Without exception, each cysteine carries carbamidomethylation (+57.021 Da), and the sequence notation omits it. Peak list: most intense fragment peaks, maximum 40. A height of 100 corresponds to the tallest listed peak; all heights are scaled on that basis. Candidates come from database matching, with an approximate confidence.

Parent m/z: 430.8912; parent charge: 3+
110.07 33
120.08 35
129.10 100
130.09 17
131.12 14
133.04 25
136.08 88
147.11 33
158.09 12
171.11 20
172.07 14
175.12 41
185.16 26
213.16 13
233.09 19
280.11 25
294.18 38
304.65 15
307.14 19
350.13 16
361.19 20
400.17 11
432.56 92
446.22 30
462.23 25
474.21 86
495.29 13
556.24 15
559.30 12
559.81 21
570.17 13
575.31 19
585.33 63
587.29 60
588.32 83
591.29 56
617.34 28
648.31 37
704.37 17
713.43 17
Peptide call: RGMEILGNLCK [confident]
Mods: only the fixed ones; Formula: C53H95N17O16S2; Calculated monoisotopic mass: 1289.6584 Da; Precursor error: -5.1 ppm; Share of listed intensity explained: 34%; Backbone bonds with an ion: 5 of 10; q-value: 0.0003; Source protein: AT-rich interactive domain-containing protein 2 (ARID2, Q68CP9); Position in protein: 373-383; Neutral mass: 1289.652 Da; Order not shown by the fragments: R1-E4, G7-L9
Interpreted peaks:
110.07 33 unknown
120.08 35 unknown
129.10 100 y1-H2O+
130.09 17 y1-NH3+
131.12 14 unknown
133.04 25 immonium C(cam)
136.08 88 unknown
147.11 33 y1+
158.09 12 unknown
171.11 20 unknown
172.07 14 unknown
175.12 41 unknown
185.16 26 unknown
213.16 13 unknown
233.09 19 unknown
280.11 25 unknown
294.18 38 unknown
304.65 15 unknown
307.14 19 y2+
350.13 16 unknown
361.19 20 unknown
400.17 11 unknown
432.56 92 unknown
446.22 30 a4+
462.23 25 unknown
474.21 86 b4+
495.29 13 unknown
556.24 15 unknown
559.30 12 a5+
559.81 21 unknown
570.17 13 unknown
575.31 19 unknown
585.33 63 unknown
587.29 60 b5+
588.32 83 unknown
591.29 56 y5+
617.34 28 unknown
648.31 37 unknown
704.37 17 y6+
713.43 17 unknown

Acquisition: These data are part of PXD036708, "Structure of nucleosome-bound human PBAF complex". The specimen is from Homo sapiens. Experimental condition: strain: Expi293F; material: purified recombinant PBAF complex bound to acetylated nucleosome; treatment: DSS cross-linking with ADP-BeF3. Proteins were digested with trypsin. Fragmentation: HCD; instrument: Q Exactive.